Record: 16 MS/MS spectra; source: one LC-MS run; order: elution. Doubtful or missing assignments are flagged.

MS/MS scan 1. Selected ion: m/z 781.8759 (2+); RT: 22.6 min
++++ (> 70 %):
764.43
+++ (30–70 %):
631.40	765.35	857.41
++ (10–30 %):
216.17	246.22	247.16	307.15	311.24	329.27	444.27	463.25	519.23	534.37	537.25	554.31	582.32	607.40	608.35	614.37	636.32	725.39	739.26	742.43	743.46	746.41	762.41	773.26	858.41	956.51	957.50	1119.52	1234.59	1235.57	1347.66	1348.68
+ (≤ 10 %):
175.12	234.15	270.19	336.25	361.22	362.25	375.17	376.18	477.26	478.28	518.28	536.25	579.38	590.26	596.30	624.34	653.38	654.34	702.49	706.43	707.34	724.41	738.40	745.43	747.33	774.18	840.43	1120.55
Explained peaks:
y2+	234.15
y4+	477.26
y5+	614.37
y6+	742.43
y7+	857.41
y8+	956.51
y9+	1119.52
y10+	1234.59
y11+	1347.66
y12++	738.40
b2+	216.17
b3+	329.27
b4+	444.27
b5+	607.40
b6+	706.43
y5-H2O+	596.30
y6-H2O+	724.41
y6-NH3+	725.39
y7-NH3+	840.43
b3-H2O+	311.24
b5-NH3+	590.26
a5+	579.38
y6+ M+1	743.46
y7+ M+1	858.41
y8+ M+1	957.50
y9+ M+1	1120.55
y10+ M+1	1235.57
y11+ M+1	1348.68
Sequence: SKIDYVN[+0.9840]QHNESK, 0.90; alternatively SKIDYVNQ[+0.9840]HNESK, 0.05

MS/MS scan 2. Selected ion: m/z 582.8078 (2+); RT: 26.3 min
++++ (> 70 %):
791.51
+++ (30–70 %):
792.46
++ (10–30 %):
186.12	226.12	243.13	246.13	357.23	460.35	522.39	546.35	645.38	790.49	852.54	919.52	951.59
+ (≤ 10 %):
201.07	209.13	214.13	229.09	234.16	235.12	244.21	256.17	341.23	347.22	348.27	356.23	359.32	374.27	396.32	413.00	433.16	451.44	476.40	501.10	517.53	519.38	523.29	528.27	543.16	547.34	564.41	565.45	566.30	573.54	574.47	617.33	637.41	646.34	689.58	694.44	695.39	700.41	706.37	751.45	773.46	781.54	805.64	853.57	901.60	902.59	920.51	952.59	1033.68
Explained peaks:
y3+	359.32
y4+	522.39
y5+	637.41
y6+	694.44
y7+	791.51
y7++	396.32
y9+	1033.68
b2+	246.13
b3+	374.27
b5+	528.27
y3-H2O+	341.23
y7-H2O+	773.46
b2-NH3+	229.09
b3-H2O+	356.23
b3-NH3+	357.23
y8++ or b8++	460.35
b8+ or y8+	919.52
y4+ M+1	523.29
y6+ M+1	695.39
y7+ M+1	792.46
Sequence: MNKPGN[+0.9840]YLVK, 0.95

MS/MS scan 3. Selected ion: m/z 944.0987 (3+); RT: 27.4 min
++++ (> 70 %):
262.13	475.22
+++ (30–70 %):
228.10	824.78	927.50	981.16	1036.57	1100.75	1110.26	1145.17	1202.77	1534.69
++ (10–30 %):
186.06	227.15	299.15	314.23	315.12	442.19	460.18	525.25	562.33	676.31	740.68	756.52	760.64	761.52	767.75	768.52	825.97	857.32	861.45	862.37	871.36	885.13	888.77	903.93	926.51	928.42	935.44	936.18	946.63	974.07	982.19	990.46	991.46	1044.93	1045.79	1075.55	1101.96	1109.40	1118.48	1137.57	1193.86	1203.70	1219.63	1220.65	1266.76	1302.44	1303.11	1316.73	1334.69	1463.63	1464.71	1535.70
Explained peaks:
y2+	262.13
y5+	562.33
y6+	676.31
y8+	861.45
y9+	990.46
y10+	1118.48
y11+	1219.63
y12+	1334.69
y13+	1463.63
y14+	1534.69
y14++	767.75
y15++	824.78
y16++	888.77
y18++	981.16
y19++	1044.93
y20++	1109.40
y21++	1145.17
y23++	1266.76
y24++	1302.44
b2+	228.10
b3+	299.15
y20-H2O++	1100.75
b5-NH3+	525.25
y9+ M+1	991.46
y11+ M+1	1220.65
y13+ M+1	1464.71
y14+ M+1	1535.70
Sequence: LNAENAEQANQLAEDTKENANQGN[+0.9840]SR, 0.95

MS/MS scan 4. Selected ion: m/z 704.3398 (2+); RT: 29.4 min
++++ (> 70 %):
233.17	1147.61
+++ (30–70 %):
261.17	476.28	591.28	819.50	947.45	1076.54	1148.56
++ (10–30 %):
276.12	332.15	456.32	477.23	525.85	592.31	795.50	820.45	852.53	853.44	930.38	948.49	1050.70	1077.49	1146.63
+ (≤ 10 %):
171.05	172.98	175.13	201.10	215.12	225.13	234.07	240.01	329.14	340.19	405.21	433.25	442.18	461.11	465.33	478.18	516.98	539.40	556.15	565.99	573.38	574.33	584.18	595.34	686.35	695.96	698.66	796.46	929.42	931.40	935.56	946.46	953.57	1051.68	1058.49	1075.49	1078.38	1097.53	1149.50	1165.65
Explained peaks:
y1+	175.13
y2+	276.12
y3+	405.21
y4+	476.28
y5+	591.28
y7+	819.50
y8+	947.45
y9+	1076.54
y10+	1147.61
b2+	261.17
b3+	332.15
b4+	461.11
y5-H2O+	573.38
y8-H2O+	929.42
y8-NH3+	930.38
y9-H2O+	1058.49
a2+	233.17
a4+	433.25
b6-H2O+ or y6-H2O+	686.35
y4+ M+1	477.23
y5+ M+1	592.31
y7+ M+1	820.45
y8-NH3+ M+1	931.40
y8+ M+1	948.49
y9+ M+1	1077.49
y10+ M+1	1148.56
Sequence: FIAEQDLN[+0.9840]AETR, 0.98

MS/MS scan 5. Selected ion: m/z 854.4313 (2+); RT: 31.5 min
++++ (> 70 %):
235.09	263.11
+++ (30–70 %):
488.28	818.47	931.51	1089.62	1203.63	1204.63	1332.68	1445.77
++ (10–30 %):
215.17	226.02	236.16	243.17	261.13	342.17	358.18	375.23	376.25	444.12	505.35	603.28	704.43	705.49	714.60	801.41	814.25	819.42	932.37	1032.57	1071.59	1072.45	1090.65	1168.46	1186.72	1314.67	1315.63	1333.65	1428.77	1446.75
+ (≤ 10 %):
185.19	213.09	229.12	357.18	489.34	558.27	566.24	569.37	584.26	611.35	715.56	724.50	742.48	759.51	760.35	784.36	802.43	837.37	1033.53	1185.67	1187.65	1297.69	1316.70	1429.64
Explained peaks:
y2+	261.13
y3+	375.23
y4+	488.28
y5+	603.28
y6+	704.43
y7+	818.47
y8+	931.51
y9+	1032.57
y10+	1089.62
y11+	1203.63
y12+	1332.68
y13+	1445.77
b2+	263.11
b3+	376.25
b4+	505.35
y2-H2O+	243.17
y3-H2O+	357.18
y7-NH3+	801.41
y10-H2O+	1071.59
y11-H2O+	1185.67
y12-H2O+	1314.67
y13-NH3+	1428.77
b7-NH3+	760.35
a2+	235.09
y3-NH3+ or b3-H2O+	358.18
y4+ M+1	489.34
y6+ M+1	705.49
y7-NH3+ M+1	802.43
y7+ M+1	819.42
y8+ M+1	932.37
y9+ M+1	1033.53
y10+ M+1	1090.65
y11+ M+1	1204.63
y12-H2O+ M+1	1315.63
y13-NH3+ M+1	1429.64
y13+ M+1	1446.75
Sequence: YVLENGTINTN[+0.9840]LNNK, 0.95

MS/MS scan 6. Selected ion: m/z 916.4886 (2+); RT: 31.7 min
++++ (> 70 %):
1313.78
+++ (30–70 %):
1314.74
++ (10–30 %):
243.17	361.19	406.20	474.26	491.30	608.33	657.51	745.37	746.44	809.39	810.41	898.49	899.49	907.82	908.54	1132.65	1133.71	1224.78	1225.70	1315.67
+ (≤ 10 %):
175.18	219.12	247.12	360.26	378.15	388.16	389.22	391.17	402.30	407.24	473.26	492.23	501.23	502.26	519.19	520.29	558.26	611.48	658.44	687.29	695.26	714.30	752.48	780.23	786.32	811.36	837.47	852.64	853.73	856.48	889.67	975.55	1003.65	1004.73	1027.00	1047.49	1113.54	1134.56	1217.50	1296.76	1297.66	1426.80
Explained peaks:
y5+	608.33
y12+	1313.78
y12++	657.51
y13+	1426.80
y16++	852.64
b3+	243.17
b4+	406.20
b5+	519.19
b12+	1224.78
y12-NH3+	1296.76
b4-H2O+	388.16
b5-H2O+	501.23
b5-NH3+	502.26
a4+	378.15
a5+	491.30
p-H2O++	907.82
b4+ M+1	407.24
y12-NH3+ M+1	1297.66
y12+ M+1	1314.74
Sequence: QGGYIPGIRPGKPTVEY, 0.90

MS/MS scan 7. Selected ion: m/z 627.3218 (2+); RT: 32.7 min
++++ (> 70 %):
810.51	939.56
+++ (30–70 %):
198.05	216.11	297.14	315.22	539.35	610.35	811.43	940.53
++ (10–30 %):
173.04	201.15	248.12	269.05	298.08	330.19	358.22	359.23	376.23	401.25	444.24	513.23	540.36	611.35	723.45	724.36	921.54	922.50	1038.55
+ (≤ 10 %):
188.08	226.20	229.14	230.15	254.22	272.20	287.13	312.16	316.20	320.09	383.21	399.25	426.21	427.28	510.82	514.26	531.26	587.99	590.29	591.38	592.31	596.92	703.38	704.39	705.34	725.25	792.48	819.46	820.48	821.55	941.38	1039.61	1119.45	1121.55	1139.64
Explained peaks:
y2+	248.12
y3+	376.23
y4+	539.35
y5+	610.35
y6+	723.45
y7+	810.51
y8+	939.56
y9+	1038.55
y10+	1139.64
b2+	216.11
b3+	315.22
b4+	444.24
b5+	531.26
y3-H2O+	358.22
y5-H2O+	592.31
y7-H2O+	792.48
y8-H2O+	921.54
y9-H2O++	510.82
y10-H2O+	1121.55
b2-H2O+	198.05
b3-H2O+	297.14
b4-H2O+	426.21
b5-H2O+	513.23
a2+	188.08
a3+	287.13
y4+ M+1	540.36
y5+ M+1	611.35
y6+ M+1	724.36
y7+ M+1	811.43
y8+ M+1	940.53
y9+ M+1	1039.61
Sequence: [+43.0058]-ATVESLAYQTK, 0.75

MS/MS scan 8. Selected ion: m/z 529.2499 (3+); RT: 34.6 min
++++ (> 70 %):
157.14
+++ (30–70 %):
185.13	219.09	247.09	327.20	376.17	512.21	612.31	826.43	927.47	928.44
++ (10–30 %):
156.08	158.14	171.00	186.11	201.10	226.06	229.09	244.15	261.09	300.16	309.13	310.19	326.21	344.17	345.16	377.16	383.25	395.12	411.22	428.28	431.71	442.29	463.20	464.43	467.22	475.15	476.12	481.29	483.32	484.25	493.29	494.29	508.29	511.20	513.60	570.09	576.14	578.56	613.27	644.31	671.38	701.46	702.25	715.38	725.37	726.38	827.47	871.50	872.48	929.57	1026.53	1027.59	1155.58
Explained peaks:
y1+	156.08
y3+	344.17
y4+	481.29
y5+	612.31
y6+	725.37
y7+	826.43
y8+	927.47
y8++	464.43
y8+++	310.19
y9+	1026.53
y10+	1155.58
y10++	578.56
y12++	701.46
b2+	185.13
b3+	300.16
y3-H2O+	326.21
y3-NH3+	327.20
y4-H2O+	463.20
a2+	157.14
y5+ M+1	613.27
y6+ M+1	726.38
y7+ M+1	827.47
y8+ M+1	928.44
y9+ M+1	1027.59
Sequence: AIDMEVTTLMHSTH, 0.99

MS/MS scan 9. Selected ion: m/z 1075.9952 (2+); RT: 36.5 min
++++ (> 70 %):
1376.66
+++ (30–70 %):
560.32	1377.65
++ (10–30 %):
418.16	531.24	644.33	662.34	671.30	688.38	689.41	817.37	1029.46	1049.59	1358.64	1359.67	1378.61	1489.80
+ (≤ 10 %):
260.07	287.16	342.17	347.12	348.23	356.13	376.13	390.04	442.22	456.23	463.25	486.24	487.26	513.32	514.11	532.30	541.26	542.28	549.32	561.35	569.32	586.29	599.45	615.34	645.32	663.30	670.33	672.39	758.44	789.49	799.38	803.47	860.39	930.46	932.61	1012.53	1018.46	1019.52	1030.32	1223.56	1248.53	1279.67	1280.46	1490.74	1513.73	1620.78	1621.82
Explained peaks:
y4+	348.23
y5+	463.25
y6+	560.32
y7+	688.38
y8+	803.47
y9+	860.39
y11+	1018.46
y14+	1279.67
y15+	1376.66
y16+	1489.80
y17+	1620.78
b3+	287.16
b4+	418.16
b5+	531.24
b6+	662.34
y6-H2O+	542.28
y7-H2O+	670.33
y7-NH3+	671.30
y15-H2O+	1358.64
y15-NH3+	1359.67
b5-H2O+	513.32
b6-H2O+	644.33
b7-NH3+	758.44
b5+ M+1	532.30
y6+ M+1	561.35
b6+ M+1	663.30
y7-NH3+ M+1	672.39
y15+ M+1	1377.65
y16+ M+1	1490.74
y17+ M+1	1621.82
Sequence: ASQMIMIPGGFSAGDQPN[+0.9840]GSGK, 0.98

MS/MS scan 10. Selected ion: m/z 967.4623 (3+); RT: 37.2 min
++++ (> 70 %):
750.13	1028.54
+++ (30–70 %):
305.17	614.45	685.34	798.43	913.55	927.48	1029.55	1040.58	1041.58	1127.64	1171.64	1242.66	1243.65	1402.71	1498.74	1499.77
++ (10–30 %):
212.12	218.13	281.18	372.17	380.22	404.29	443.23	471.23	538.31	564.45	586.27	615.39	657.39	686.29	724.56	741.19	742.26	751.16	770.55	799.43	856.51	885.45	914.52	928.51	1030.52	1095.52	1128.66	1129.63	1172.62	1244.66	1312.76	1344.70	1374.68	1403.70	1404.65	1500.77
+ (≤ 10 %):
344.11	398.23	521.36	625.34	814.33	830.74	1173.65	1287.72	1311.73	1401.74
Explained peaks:
y2+	218.13
y3+	305.17
y4+	404.29
y6+	614.45
y9+	856.51
y10+	913.55
y11+	1028.54
y12+	1127.64
y12++	564.45
y13+	1287.72
y14+	1344.70
y15+	1401.74
y16+	1498.74
y16++	750.13
b5+	538.31
b6+	685.34
b7+	798.43
b8+	927.48
b9+	1040.58
b10+	1171.64
b10++	586.27
b11+	1242.66
b12+	1402.71
y7-H2O+	724.56
a6+	657.39
a12+	1374.68
y6+ M+1	615.39
b6+ M+1	686.29
y10+ M+1	914.52
b8+ M+1	928.51
y11+ M+1	1029.55
b9+ M+1	1041.58
y12+ M+1	1128.66
b10+ M+1	1172.62
b11+ M+1	1243.65
b12+ M+1	1403.70
Sequence: LADTHFIELMAC[+57.0215]PGGC[+57.0215]VN[+0.9840]GGGQPIVSAK, 0.98

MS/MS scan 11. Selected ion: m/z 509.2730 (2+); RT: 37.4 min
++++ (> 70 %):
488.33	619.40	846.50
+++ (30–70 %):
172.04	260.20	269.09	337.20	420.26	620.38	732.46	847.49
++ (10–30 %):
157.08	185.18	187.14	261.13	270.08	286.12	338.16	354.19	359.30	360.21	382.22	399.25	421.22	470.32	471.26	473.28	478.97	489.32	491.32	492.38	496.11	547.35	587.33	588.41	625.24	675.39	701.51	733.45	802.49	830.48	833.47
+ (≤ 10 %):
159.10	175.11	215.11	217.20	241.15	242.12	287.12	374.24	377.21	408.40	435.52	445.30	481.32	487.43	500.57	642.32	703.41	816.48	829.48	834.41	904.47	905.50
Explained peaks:
y2+	260.20
y3+	359.30
y4+	488.33
y5+	619.40
y6+	732.46
y7+	846.50
b1+	172.04
b2+	286.12
b3+	399.25
y4-H2O+	470.32
y7-NH3+	829.48
b2-NH3+	269.09
b3-NH3+	382.22
b5-NH3+	642.32
y4+ M+1	489.32
y5+ M+1	620.38
y6+ M+1	733.45
y7+ M+1	847.49
Sequence: [+43.0058]-QNLMEVIK, 0.85

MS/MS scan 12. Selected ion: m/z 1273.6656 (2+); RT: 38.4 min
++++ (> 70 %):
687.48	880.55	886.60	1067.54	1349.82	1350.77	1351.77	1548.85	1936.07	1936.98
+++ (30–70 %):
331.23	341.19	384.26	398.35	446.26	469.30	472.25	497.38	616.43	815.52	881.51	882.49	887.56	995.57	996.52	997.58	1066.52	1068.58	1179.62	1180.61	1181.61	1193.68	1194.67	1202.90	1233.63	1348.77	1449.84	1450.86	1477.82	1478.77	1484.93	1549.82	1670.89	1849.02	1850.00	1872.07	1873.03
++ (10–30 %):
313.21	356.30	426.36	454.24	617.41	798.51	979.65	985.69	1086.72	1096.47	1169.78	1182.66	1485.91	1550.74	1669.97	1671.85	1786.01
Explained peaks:
y3+	331.23
y4+	446.26
y6+	616.43
y7+	687.48
y8+	815.52
y9+	886.60
y10+	985.69
y11+	1086.72
y12+	1233.63
y13+	1348.77
y14+	1477.82
y15+	1548.85
y19+	1849.02
y20+	1936.07
b4+	341.19
b5+	454.24
y8-NH3+	798.51
b11-H2O+	880.55
b12-H2O+	979.65
a5+	426.36
a14+	1169.78
a4+ or y3-H2O+	313.21
y6+ M+1	617.41
y9+ M+1	887.56
y14+ M+1	1478.77
y15+ M+1	1549.82
y19+ M+1	1850.00
y20+ M+1	1936.98
Sequence: IIGGIGVSGGSVAEDM[+15.9949]TVAQAGLDALK as its M+1 isotope, 0.70; alternatively IIGGIGVSGGSVAEDM[+15.9949]TVAQAGLDAIK as its M+1 isotope, 0.25

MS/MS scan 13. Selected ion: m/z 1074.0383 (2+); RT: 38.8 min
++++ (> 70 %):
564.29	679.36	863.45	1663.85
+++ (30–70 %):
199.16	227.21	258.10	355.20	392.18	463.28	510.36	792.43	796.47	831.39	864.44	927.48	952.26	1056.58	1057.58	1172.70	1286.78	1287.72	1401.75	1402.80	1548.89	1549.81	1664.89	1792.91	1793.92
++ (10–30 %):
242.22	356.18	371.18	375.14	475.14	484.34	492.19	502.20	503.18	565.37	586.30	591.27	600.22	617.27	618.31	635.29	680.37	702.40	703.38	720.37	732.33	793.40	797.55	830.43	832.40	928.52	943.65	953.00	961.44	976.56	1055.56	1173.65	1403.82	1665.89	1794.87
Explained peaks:
y3+	392.18
y4+	463.28
y5+	564.29
y6+	679.36
y7+	792.43
y8+	863.45
y9+	976.56
y11+	1172.70
y12+	1287.72
y13+	1402.80
y14+	1549.81
y15+	1663.85
y16+	1792.91
b2+	227.21
b3+	355.20
b4+	484.34
y3-NH3+	375.14
y10-H2O+	1055.56
a2+	199.16
b9-H2O+ or y10-NH3+	1056.58
b3+ M+1	356.18
y5+ M+1	565.37
y6+ M+1	680.37
y7+ M+1	793.40
y8+ M+1	864.44
y11+ M+1	1173.65
y13+ M+1	1403.82
y15+ M+1	1664.89
y16+ M+1	1793.92
Sequence: ILQENFDN[+0.9840]VPIALDTANMK, 0.50; alternatively ILQEN[+0.9840]FDNVPIALDTANMK, 0.20; alternatively LLQEN[+0.9840]FDNVPIALDTANMK, 0.20

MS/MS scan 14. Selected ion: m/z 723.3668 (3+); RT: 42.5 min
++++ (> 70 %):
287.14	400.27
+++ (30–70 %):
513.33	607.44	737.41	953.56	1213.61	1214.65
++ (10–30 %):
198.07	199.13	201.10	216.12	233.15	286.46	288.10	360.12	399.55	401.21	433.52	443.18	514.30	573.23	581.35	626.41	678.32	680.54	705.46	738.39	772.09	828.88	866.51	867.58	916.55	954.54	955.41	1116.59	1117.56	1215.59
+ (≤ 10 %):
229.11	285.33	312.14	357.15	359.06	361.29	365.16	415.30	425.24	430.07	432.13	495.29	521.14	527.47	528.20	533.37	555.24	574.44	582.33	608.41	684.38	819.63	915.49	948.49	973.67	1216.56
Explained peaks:
y3+	365.16
y5+	581.35
y6+	680.54
y7+	737.41
y8+	866.51
y9+	953.56
y10+	1116.59
y11+	1213.61
y11++	607.44
y15++	772.09
b2+	216.12
b3+	287.14
b4+	400.27
b5+	513.33
b6+	626.41
b5-H2O+	495.29
y16++ or b17-H2O++	828.88
b4+ M+1	401.21
b5+ M+1	514.30
y5+ M+1	582.33
y7+ M+1	738.39
y8+ M+1	867.58
y9+ M+1	954.54
y10+ M+1	1117.56
y11+ M+1	1214.65
Sequence: [+43.0058]-TAALLIGTGNPYSEGVSEAFK, 0.90

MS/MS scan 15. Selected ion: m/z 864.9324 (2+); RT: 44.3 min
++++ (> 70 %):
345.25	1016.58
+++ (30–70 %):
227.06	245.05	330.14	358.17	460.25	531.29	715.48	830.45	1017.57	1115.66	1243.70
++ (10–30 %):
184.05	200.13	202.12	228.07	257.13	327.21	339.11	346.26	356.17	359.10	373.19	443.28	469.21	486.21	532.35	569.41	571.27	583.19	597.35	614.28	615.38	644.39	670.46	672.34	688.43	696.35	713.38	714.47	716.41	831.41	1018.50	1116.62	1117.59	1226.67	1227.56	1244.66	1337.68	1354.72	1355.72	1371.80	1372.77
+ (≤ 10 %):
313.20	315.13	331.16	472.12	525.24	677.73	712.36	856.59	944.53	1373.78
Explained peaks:
y3+	345.25
y4+	460.25
y5+	531.29
y6+	644.39
y7+	715.48
y8+	830.45
y9+	1016.58
y10+	1115.66
y11+	1243.70
y12+	1371.80
b2+	245.05
b3+	358.17
b4+	486.21
b5+	614.28
b6+	713.38
y3-H2O+	327.21
y4-NH3+	443.28
y11-NH3+	1226.67
y12-NH3+	1354.72
b2-H2O+	227.06
b4-NH3+	469.21
b5-NH3+	597.35
b6-NH3+	696.35
a3+	330.14
b3+ M+1	359.10
y5+ M+1	532.35
b5+ M+1	615.38
b6+ M+1	714.47
y7+ M+1	716.41
y8+ M+1	831.41
y9+ M+1	1017.57
y10+ M+1	1116.62
y11-NH3+ M+1	1227.56
y11+ M+1	1244.66
y12+ M+1	1372.77
Sequence: [+43.0058]-SNIQQVWDAIADPTK, 0.75

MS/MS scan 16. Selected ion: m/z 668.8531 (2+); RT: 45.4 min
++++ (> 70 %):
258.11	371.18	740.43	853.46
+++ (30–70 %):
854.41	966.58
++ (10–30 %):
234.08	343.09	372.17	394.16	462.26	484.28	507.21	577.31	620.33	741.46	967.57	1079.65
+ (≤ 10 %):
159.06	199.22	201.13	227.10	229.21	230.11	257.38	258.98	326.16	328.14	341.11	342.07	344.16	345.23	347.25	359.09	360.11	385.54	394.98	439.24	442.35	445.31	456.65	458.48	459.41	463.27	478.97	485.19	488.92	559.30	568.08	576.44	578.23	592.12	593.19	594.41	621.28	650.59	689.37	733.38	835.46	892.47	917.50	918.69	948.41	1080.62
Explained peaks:
y2+	234.08
y3+	347.25
y4+	462.26
y5+	577.31
y6+	740.43
y7+	853.46
y8+	966.58
y9+	1079.65
b1+	159.06
b2+	258.11
b3+	371.18
b4+	484.28
y4-NH3+	445.31
y5-H2O+	559.30
y7-H2O+	835.46
a3+	343.09
b3+ M+1	372.17
y4+ M+1	463.27
b4+ M+1	485.19
y5+ M+1	578.23
y6+ M+1	741.46
y7+ M+1	854.41
y8+ M+1	967.57
y9+ M+1	1080.62
Sequence: [+43.0058]-DVLIIYDDLSK, 0.90

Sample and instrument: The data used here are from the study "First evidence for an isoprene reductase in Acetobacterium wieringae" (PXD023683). Sample details: organism: enrichment culture (Acetobacterium wieringae and Comamonas sp.); material: cells; medium: H2/bicarbonate minimal medium; treatment: isoprene; time: 10 days. Digest: trypsin. Instrument: Orbitrap Fusion Lumos (fragmentation by HCD). Low-resolution MS/MS; allow 0.5 m/z on fragment masses.